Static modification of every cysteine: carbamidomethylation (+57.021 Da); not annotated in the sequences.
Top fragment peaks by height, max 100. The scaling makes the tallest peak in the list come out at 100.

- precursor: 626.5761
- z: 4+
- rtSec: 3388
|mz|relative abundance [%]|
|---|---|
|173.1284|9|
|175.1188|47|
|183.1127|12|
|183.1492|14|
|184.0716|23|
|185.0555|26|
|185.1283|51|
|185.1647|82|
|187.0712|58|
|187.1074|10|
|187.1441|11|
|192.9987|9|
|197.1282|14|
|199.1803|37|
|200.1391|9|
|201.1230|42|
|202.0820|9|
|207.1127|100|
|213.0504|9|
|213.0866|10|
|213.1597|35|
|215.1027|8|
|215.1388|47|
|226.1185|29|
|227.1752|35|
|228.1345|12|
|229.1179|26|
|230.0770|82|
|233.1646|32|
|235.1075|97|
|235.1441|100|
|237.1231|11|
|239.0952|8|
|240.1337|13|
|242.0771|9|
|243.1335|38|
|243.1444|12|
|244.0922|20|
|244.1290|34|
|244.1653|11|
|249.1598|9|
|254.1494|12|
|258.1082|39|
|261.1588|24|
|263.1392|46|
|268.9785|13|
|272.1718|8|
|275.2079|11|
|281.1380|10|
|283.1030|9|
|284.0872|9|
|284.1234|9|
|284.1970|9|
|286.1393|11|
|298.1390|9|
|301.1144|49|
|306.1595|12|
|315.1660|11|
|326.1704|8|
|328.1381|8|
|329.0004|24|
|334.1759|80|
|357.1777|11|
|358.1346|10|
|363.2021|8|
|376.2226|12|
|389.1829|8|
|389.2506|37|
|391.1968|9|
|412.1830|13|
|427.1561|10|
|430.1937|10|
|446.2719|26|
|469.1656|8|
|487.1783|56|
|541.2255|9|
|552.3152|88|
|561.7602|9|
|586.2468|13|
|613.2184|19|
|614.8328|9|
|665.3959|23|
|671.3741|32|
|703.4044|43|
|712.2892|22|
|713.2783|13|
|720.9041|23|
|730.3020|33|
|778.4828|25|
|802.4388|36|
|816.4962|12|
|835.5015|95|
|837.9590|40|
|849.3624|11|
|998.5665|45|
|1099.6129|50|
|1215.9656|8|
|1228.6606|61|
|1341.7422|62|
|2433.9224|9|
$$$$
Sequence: NDAGEVSGVAYVLETYGLIYNKK
Probability: 50%
Also possible: NDAGEVSGVAYVLETYGIIYNKK, 50%
Neutral mass: 2502.275 Da
Ion assignments (best match): 202.0820 (a(2)) | 213.0504 (b(2)-NH3) | 226.1185 (int(VSG-H2O)) | 228.1345 (int(GVA)) | 230.0770 (b(2)) | 244.0922 (int(DAG)) | 244.1290 (int(VSG)) | 258.1082 (int(AGE)) | 275.2079 (y(2)) | 283.1030 (b(3)-H2O) | 284.0872 (b(3)-NH3) | 284.1970 (int(GLI)) | 286.1393 (int(GEV)) | 301.1144 (b(3)) | 315.1660 (int(SGVA)) | 334.1759 (int(VAY)) | 357.1777 (int(AGEV)) | 358.1346 (b(4)) | 376.2226 (int(YVL)) | 389.2506 (y(3)) | 391.1968 (int(IYN)) | 469.1656 (b(5)-H2O) | 487.1783 (b(5)) | 552.3152 (y(4)) | 586.2468 (b(6)) | 614.8328 (y(10)++) | 665.3959 (y(5)) | 671.3741 (y(11)++) | 712.2892 (b(8)-H2O) | 713.2783 (b(8)-NH3) | 720.9041 (y(12)++) | 730.3020 (b(8)) | 778.4828 (y(6)) | 802.4388 (y(13)++) | 835.5015 (y(7)) | 837.9590 (y(14)++) | 998.5665 (y(8)) | 1099.6129 (y(9)) | 1228.6606 (y(10)) | 1341.7422 (y(11))

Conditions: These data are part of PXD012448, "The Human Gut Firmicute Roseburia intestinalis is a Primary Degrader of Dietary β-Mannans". Sample origin: Roseburia intestinalis L1-82. The sample: strain: L1-82; genome: PRJNA30005; medium: YCFA with 0.5% glucose; time: mid-exponential phase. Protein cleavage by trypsin. Spectra were acquired by HCD fragmentation; the instrument was Q Exactive.